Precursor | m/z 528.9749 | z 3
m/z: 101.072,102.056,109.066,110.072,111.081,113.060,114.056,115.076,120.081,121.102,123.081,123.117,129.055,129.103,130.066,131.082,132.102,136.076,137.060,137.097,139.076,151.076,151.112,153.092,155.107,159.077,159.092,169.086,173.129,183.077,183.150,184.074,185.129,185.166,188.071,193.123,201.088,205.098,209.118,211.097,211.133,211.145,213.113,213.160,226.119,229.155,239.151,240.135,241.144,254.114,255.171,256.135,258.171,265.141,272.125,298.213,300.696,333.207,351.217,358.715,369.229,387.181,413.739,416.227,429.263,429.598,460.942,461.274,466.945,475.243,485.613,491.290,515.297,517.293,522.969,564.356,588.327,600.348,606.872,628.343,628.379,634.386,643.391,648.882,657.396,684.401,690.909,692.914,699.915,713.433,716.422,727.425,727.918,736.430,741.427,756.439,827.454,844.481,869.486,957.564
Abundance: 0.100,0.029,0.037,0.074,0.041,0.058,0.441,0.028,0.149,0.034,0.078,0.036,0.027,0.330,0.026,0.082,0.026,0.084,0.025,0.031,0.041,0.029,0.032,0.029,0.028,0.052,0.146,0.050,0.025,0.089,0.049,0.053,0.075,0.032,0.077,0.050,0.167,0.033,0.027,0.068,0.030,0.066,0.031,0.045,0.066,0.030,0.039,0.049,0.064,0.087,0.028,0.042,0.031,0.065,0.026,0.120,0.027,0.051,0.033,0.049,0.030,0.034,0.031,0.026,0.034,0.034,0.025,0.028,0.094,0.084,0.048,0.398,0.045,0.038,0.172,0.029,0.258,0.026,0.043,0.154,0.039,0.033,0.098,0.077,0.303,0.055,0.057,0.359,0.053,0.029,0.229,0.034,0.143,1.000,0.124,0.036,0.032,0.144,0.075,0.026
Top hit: [+42.0106]-ASATRVIQKLRNW, probability 99%
Monoisotopic mass: 1583.8896 Da; Share of listed intensity explained: 63%; Backbone bonds with an ion: 11 of 12; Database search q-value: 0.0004; Taxon: Mus musculus; Residues whose order the peaks leave open: R11-N12
Labelled peaks:
101.072 → immonium Q
114.056 → b1
131.082 → int SA-CO
159.077 → int SA
159.092 → immonium W
183.077 → b2-H2O
185.166 → int VI-CO
201.088 → b2
205.098 → y1
213.160 → int VI
254.114 → b3-H2O
256.135 → b5-H2O²⁺
265.141 → b5²⁺
272.125 → b3
358.715 → y5²⁺
416.227 → int SATR
475.243 → y3
491.290 → y12³⁺
522.969 → parent-H2O³⁺
588.327 → y4
600.348 → a6
606.872 → y9²⁺
628.343 → b6
648.882 → y10-NH3²⁺
657.396 → y10²⁺
684.401 → y11-NH3²⁺
690.909 → b12²⁺
692.914 → y11²⁺
713.433 → a7
716.422 → y5
727.425 → y12-H2O²⁺
727.918 → y12-NH3²⁺
736.430 → y12²⁺
741.427 → b7
827.454 → y6-NH3
844.481 → y6
869.486 → b8
957.564 → y7

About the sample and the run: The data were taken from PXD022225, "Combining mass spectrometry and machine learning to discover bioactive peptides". Sample from Mus musculus. Peptidome map of seven metabolically active mouse tissues (liver, muscle, ileum, brain, pancreas, epididymal and subcutaneous fat) from four diabetes-research mouse groups: leptin receptor-deficient db/db versus db/+ on C57BL/KS, and C57BL/6J on low-fat versus high-fat diet, with 12 animals per group. The data were used to train a machine learning model that ranks candidate bioactive peptides, some of which were then tested for function. Conditions of this sample: material: brain; strain: C57BL/KS; genotype: Lepr db/+; health: lean control; time: age 15 weeks. Prep note: protease digestion skipped. The data were collected using HCD fragmentation.